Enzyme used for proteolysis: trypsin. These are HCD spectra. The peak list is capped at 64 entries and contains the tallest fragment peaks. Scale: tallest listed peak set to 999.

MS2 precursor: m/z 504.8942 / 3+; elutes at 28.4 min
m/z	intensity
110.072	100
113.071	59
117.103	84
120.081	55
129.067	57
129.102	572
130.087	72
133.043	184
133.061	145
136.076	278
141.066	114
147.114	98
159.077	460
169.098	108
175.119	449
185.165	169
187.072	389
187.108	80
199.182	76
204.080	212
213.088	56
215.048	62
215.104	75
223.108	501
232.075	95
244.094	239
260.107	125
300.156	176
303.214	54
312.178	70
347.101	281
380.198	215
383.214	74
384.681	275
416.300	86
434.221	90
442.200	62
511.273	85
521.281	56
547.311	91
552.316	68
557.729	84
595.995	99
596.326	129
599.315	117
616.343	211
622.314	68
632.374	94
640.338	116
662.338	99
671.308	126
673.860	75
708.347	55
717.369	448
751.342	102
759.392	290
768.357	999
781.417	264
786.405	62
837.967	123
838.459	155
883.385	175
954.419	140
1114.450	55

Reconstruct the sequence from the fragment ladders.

Precursor record: m/z 504.8942 | charge 3+ | neutral mass 1511.661 Da.

y series, read from the C-terminus, starting from water plus a proton (19.018):
y1 175.119: +156.101 = R
y2 312.178: +137.059 = H
y3 383.214: +71.036 = A
y4 511.273: +128.059 = Q
y5 671.308: +160.035 = C(+57.02)
y6 768.357: +97.049 = P
y7 883.385: +115.028 = D
y8 954.419: +71.034 = A
y9 1114.450: +160.031 = C(+57.02)
Remainder from the last y ion to MH+: 398.22 = an unread stretch

We read the b series from the N-terminus, starting from a proton (1.007):
b? 187.072: +186.065 = possibly W, or A + D, or E + G
b? 300.156: +113.084 = L/I

The complement of y 1114.450 lies 99.07 from b 300.156: V

That gives {186.065}LVC[Carbamidomethyl]ADPC[Carbamidomethyl]QAHR; these steps do not settle the rest. I and L are not distinguished.

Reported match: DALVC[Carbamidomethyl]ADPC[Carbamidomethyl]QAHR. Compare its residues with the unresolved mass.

DA weighs 186.064, for the gap of 186.065.
The peptide's calculated mass is 1511.661 Da.

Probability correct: 99%
Fragment annotation: 110.07 -> immonium H; 133.04 -> immonium C(cam); 159.08 -> a2; 175.12 -> y1; 187.07 -> b2; 300.16 -> b3; 312.18 -> y2; 347.10 -> internal C[Carbamidomethyl]AD; 383.21 -> y3; 384.68 -> y6++; 442.20 -> y7++; 511.27 -> y4; 557.73 -> y9++; 671.31 -> y5; 768.36 -> y6; 883.39 -> y7; 954.42 -> y8; 1114.45 -> y9